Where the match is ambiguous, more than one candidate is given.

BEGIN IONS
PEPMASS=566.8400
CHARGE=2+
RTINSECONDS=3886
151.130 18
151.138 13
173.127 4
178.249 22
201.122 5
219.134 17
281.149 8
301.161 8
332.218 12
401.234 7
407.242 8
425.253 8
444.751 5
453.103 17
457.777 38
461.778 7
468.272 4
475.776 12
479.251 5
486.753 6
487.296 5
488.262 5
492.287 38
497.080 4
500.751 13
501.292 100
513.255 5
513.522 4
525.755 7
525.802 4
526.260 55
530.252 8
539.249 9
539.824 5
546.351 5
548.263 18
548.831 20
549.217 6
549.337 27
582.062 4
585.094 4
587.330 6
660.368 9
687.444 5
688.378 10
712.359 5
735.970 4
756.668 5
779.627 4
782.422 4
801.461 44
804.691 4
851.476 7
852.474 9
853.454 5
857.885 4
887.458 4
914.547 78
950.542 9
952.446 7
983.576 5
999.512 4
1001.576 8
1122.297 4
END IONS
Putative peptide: RPAYVTILSL 0.99
Elemental formula: C53H89N13O14; Calculated monoisotopic mass: 1131.6652 Da; Mass error: +0.2 ppm; Backbone bonds with an ion: 6 of 9; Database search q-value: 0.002; Source protein: Nuclear factor related to kappa-B-binding protein (NFRKB, Q6P4R8); Position in protein: 573-582; Organism: Homo sapiens; Order taken from the database: R1-Y4
Labelled peaks:
219.134	y2 +SL
332.218	y3 +L
546.351	y5 +TI
488.262	b4
587.330	b5 +V
688.378	b6 +T
801.461	b7 +I
401.234	b7++
914.547	b8 +L
457.777	b8++
1001.576	b9 +S
501.292	b9++
201.122	y2-H2O
983.576	b9-H2O
492.287	b9-H2O++

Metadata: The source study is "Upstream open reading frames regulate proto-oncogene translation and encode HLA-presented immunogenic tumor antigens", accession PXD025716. The sample was sourced from Homo sapiens. Recorded for this sample: material: CD34-enriched hematopoietic progenitor cells from mobilized blood; clinical group: benign (no hematological malignancy); extract: HLA class I peptides (W6/32 immunoaffinity); method: nano-LC-MS/MS, Orbitrap Fusion Lumos, CID, positive. The analysis was done without digesting the sample with a protease. How were the ions fragmented? By CID.